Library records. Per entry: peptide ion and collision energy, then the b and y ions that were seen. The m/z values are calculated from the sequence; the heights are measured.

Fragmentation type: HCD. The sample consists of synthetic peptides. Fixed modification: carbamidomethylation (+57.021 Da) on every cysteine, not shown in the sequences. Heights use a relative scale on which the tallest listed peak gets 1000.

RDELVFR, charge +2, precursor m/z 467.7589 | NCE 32
175.119 Th / 1000 y1
272.135 Th / 220 b2
322.187 Th / 100 y2
401.178 Th / 250 b3
421.256 Th / 110 y3
514.262 Th / 390 b4
534.340 Th / 310 y4
613.330 Th / 760 b5
663.382 Th / 430 y5
760.399 Th / 400 b6
778.409 Th / 520 y6

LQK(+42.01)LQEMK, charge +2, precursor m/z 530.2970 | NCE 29
147.113 Th / 110 y1
242.150 Th / 300 b2
278.153 Th / 160 y2
407.196 Th / 90 y3
409.726 Th / 50 y6²⁺
412.255 Th / 250 b3
473.755 Th / 220 y7²⁺
525.340 Th / 50 b4
535.254 Th / 150 y4
648.339 Th / 340 y5
653.398 Th / 10 b5
782.441 Th / 30 b6
818.444 Th / 1000 y6
913.481 Th / 20 b7
946.503 Th / 120 y7

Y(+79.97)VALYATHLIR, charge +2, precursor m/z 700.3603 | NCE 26
288.203 Th / 90 y2
343.105 Th / 430 b2
401.287 Th / 80 y3
414.142 Th / 870 b3
437.251 Th / 90 y7²⁺
493.793 Th / 260 y8²⁺
527.227 Th / 250 b4
529.311 Th / 840 y9²⁺
538.346 Th / 150 y4
578.846 Th / 90 y10²⁺
639.394 Th / 280 y5
690.290 Th / 130 b5
710.431 Th / 680 y6
761.327 Th / 60 b6
862.375 Th / 20 b7
873.494 Th / 1000 y7
986.578 Th / 300 y8
999.434 Th / 30 b8
1057.615 Th / 300 y9
1112.518 Th / 50 b9
1225.602 Th / 80 b10

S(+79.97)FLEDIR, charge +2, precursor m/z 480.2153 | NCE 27
175.119 Th / 90 y1
288.203 Th / 770 y2
315.074 Th / 60 b2
323.182 Th / 150 y5²⁺
396.716 Th / 20 y6²⁺
403.230 Th / 230 y3
428.158 Th / 60 b3
532.273 Th / 1000 y4
645.357 Th / 840 y5
792.425 Th / 180 y6

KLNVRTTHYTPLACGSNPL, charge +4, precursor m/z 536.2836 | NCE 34
132.102 Th / 60 y1
229.155 Th / 1000 y2
242.186 Th / 20 b2
343.198 Th / 30 y3
371.877 Th / 20 b9³⁺
405.560 Th / 90 b10³⁺
437.910 Th / 90 b11³⁺
475.605 Th / 70 b12³⁺
475.780 Th / 200 b8²⁺
499.284 Th / 60 b13³⁺
552.628 Th / 20 b14³⁺
557.312 Th / 140 b9²⁺
571.635 Th / 10 b15³⁺
600.646 Th / 10 b16³⁺
607.836 Th / 480 b10²⁺
656.362 Th / 80 b11²⁺
712.904 Th / 290 b12²⁺
748.423 Th / 340 b13²⁺
828.438 Th / 40 b14²⁺
856.949 Th / 40 b15²⁺
900.465 Th / 40 b16²⁺
950.553 Th / 30 b8
1113.616 Th / 20 b9
1214.664 Th / 20 b10